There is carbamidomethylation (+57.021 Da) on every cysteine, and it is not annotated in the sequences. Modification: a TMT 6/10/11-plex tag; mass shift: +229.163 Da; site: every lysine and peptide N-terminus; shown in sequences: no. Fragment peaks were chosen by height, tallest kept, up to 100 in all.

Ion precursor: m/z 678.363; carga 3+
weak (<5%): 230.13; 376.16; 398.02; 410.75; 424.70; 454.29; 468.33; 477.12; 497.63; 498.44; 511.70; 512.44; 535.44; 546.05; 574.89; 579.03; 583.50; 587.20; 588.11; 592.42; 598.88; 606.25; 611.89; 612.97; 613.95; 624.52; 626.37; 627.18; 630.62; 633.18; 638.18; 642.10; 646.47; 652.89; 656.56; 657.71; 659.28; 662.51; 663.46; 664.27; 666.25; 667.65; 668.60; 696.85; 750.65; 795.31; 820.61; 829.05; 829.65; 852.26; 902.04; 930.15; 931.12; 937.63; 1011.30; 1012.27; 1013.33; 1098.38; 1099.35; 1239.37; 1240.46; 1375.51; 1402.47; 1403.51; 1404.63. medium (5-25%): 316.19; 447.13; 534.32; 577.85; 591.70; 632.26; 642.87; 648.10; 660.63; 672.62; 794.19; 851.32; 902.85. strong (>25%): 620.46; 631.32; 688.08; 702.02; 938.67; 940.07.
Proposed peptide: KTCSSCGYPSAK - very high, 99%
Modifications: only the fixed ones
Matched intensity: 62%
Bond coverage: 11 of 11
Protein match: Large ribosomal subunit protein eL37B (RPL37B, P51402)
Residues: 32-43
Species: Saccharomyces cerevisiae
Fragment ions: 702.02 b8++, 631.32 y4, 688.08 b2, 620.46 b7++, 632.26 y4 isotope, 591.70 b6++, 534.32 y3, 672.62 prec-H2O+++, 447.13 y2, 316.19 y4++, 851.32 y6, 376.16 y1, 511.70 b5++, 1403.51 b8 isotope, 1402.47 b8, 468.33 b4++, 664.27 y10-H2O++, 424.70 b3++, 535.44 y3 isotope, 587.20 b1, 588.11 b1 isotope

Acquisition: This sample is of Saccharomyces cerevisiae origin. Experimental condition: run type: fraction series; method: TMT 2-plex, multinotch SPS-MS3, Orbitrap Fusion; fraction: fraction 3. Low-resolution MS/MS; allow 0.5 m/z on fragment masses.